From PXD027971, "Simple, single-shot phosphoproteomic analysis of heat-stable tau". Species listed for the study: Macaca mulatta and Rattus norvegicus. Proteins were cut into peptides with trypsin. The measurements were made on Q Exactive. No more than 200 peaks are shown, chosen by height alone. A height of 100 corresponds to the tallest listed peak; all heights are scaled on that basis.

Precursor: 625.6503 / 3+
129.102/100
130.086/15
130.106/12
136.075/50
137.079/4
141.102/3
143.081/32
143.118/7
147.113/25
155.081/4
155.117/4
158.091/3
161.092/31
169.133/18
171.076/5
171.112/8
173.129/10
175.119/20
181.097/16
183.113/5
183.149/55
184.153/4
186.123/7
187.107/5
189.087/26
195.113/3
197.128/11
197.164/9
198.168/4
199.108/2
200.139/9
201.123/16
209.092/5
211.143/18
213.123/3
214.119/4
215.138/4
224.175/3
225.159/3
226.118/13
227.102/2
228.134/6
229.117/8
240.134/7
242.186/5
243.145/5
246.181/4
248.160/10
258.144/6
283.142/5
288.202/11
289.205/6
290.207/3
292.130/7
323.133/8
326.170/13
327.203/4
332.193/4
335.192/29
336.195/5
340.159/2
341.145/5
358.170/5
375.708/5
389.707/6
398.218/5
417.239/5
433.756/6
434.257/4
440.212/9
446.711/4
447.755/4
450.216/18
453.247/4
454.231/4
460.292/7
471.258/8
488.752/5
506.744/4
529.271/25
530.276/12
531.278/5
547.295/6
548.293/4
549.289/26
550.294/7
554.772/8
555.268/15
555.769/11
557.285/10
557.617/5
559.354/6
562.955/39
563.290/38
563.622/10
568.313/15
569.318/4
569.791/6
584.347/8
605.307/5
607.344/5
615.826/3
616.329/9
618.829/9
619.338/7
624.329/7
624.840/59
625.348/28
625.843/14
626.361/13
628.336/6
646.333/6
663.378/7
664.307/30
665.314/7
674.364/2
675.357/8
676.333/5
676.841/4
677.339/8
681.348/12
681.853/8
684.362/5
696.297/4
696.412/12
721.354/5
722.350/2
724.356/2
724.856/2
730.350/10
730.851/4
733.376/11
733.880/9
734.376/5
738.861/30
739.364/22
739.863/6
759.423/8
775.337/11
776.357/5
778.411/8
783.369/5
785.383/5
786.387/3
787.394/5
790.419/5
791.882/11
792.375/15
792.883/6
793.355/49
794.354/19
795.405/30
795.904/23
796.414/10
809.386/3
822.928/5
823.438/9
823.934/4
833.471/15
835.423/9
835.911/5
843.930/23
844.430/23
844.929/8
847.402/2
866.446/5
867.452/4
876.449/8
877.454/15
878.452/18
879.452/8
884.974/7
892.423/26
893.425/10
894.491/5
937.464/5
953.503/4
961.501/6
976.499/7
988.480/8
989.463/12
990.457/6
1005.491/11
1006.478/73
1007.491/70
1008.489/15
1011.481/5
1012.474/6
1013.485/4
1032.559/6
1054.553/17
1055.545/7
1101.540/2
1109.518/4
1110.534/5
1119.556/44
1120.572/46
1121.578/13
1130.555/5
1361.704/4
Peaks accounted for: 147.113: y1 +K, 248.160: y2 +T, 335.192: y3 +S, 450.216: y4 +D, 549.289: y5 +V, 664.307: y6 +D, 793.355: y7 +E, 892.423: y8 +V, 446.711: y8 2+, 1119.556: y10 +LN, 681.348: y12 2+ +NK, 738.861: y13 2+ +D, 795.405: y14 2+ +L, 843.930: y15 2+ +P, 562.955: y15 3+, 189.087: b2 +ST, 129.102: y1-H2O, 130.086: y1-NH3, 1101.540: y10-H2O, 730.350: y13-NH3 2+, 835.423: y15-NH3 2+, 171.076: b2-H2O, 161.092: a2, 258.144: a3, 326.170: int PLD, 327.203: int LNV, 358.170: int DNK, 440.212: int PLDN, 471.258: int LDNK, 130.106: y1-H2O iso1, 336.195: y3 iso1, 550.294: y5 iso1, 563.290: y15 3+ iso1, 563.622: y15 3+ iso2, 665.314: y6 iso1, 681.853: y12 2+ iso1, 730.851: y13-NH3 2+ iso1, 739.364: y13 2+ iso1, 739.863: y13 2+ iso2, 794.354: y7 iso1, 795.904: y14 2+ iso1, 844.430: y15 2+ iso1, 844.929: y15 2+ iso2, 893.425: y8 iso1
Candidates, best first: {"STPLDNKLNVEDVDSTK": "99%"}
Modified residues: none
Chemical formula: C78H131N21O32
Calculated monoisotopic mass: 1873.9269 Da
Explained intensity: 36%
Backbone bonds with an ion: 13 of 16
Order not fixed by the main ion series: S1-T2, N6-K7, L8-N9